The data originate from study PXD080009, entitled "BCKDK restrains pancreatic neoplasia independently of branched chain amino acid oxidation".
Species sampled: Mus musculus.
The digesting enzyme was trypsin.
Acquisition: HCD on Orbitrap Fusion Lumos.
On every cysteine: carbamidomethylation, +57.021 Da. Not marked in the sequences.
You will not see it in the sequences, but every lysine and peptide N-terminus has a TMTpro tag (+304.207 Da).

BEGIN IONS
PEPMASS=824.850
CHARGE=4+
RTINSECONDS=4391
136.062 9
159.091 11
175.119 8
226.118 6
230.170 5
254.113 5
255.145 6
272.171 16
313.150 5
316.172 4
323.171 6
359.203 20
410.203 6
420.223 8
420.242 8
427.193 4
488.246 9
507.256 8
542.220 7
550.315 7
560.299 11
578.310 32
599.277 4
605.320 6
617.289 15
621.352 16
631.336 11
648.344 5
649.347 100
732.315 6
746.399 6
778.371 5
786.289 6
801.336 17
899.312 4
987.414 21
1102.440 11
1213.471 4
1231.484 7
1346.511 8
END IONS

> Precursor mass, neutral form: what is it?
3295.371 Da. Working: subtract the proton mass 1.00728 from the m/z, then multiply by 4.

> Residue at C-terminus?
Arginine, R.

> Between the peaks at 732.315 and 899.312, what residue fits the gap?
Difference 166.997, in line with serine (S) with phosphorylation (residue mass 166.998).

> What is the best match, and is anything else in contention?
#1 DGTAPPPQSPSSPGSGQDEDWS(ph)DEESPR (prob. 0.99)

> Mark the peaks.
175.12  y1
272.17  y2
359.20  y3
488.25  y4
617.29  y5
732.32  y6
899.31  y7
420.24  b1
578.31  b3
649.35  b4
746.40  b5
255.15  y2-NH3
599.28  y5-H2O
801.34  y7-H3PO4
987.41  y8-H3PO4
1102.44  y9-H3PO4
1231.48  y10-H3PO4
1346.51  y11-H3PO4
560.30  b3-H2O
631.34  b4-H2O
550.32  a3
621.35  a4
226.12  int PQ
313.15  int PQS
323.17  int PPQ
410.20  int PPQS
420.22  int PPPQ
427.19  int PGSGQ
507.26  int PPPQS
542.22  int PGSGQD
159.09  W immonium

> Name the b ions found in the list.
b1, b3, b4 and b5.

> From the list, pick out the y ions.
y1, y2, y3, y4, y5, y6 and y7.